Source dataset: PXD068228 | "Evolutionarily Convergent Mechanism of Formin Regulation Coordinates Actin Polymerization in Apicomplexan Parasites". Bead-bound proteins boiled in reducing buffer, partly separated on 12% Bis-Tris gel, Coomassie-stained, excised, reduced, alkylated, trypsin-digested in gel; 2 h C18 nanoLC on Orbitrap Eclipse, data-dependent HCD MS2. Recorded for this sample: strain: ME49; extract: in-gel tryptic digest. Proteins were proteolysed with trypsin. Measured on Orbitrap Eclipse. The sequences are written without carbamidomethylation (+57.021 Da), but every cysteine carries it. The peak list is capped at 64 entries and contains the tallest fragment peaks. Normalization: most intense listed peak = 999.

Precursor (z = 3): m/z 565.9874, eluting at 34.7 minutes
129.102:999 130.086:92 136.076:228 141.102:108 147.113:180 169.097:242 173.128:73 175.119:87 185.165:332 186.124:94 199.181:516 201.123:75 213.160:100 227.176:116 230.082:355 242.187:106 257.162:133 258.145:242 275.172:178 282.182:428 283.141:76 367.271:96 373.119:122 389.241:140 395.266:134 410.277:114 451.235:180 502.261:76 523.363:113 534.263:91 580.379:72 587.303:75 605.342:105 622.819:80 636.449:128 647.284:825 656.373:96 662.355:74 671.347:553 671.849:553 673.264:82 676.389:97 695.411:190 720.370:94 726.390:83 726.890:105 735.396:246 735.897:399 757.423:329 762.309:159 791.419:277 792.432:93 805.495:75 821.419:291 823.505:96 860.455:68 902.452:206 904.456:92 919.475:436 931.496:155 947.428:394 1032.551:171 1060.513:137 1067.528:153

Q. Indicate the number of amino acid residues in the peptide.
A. Its length is 15 residues.

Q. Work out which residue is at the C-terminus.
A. K, lysine.

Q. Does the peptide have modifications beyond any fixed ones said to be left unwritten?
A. No, there is none to report.

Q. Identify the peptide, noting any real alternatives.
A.
- IIKPALIGKDPCDQK | confident

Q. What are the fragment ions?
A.
129.102 y1-18
130.086 y1-17
147.113 y1
199.181 a2
227.176 b2
257.162 y2-18
258.145 y2-17
275.172 y2
282.182 PAL internal
373.119 DPC internal
395.266 b8-17^2
410.277 IKPA internal
523.363 b5
580.379 PALIGK internal
587.303 y10^2
622.819 y11^2
636.449 b6
647.284 y5
671.347 y12^2
671.849 y12^2 isotope
726.390 y13-18^2
726.890 y13-18^2 isotope
735.396 y13^2
735.897 y13^2 isotope
762.309 y6
947.428 y8
1060.513 y9

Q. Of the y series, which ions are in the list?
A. y1, y2, y5, y6, y8, y9, y10, y11, y12 and y13.

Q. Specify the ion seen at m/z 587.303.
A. For m/z 587.303, the assignment is y10^2: the last 10 residues (LIGKDPCDQK), charge 2+.

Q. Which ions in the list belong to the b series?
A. b2, b5 and b6.